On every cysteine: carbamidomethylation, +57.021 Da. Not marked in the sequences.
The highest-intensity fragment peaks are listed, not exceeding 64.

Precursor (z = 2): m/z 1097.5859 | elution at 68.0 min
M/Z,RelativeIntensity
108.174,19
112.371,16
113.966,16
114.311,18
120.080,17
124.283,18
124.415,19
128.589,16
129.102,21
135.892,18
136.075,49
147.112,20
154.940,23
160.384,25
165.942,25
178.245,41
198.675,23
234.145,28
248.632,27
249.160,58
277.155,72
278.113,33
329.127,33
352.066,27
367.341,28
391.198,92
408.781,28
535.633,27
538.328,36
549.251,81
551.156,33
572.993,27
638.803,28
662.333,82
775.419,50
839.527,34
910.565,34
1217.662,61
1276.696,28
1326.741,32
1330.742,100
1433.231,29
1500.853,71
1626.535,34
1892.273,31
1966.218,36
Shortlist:
1. LYNMTAGIIESLLLIEDASK: 50%
2. LYNMTAGIIESLLLLEDASK: 50%
The I/L forms fit the peaks equally well.
What each peak is, assuming the first: y1-H2O 129.102; immonium Y 136.075; y1 147.112; y2 234.145; a2 249.160; b2 277.155; internal YN 278.113; b3 391.198; y5 549.251; y6 662.333; y7 775.419; y11 1217.662; y12 1330.742; y14 1500.853

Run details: Organism(s): Prevotella intermedia ATCC 25611 = DSM 20706. Conditions of this sample: strain: ATCC 25611; medium: brain-heart infusion and tryptic soy broth with hemin, vitamin K and cysteine; time: 24 h growth. The protein sample was treated with trypsin for digestion. Acquired on Orbitrap Fusion Lumos.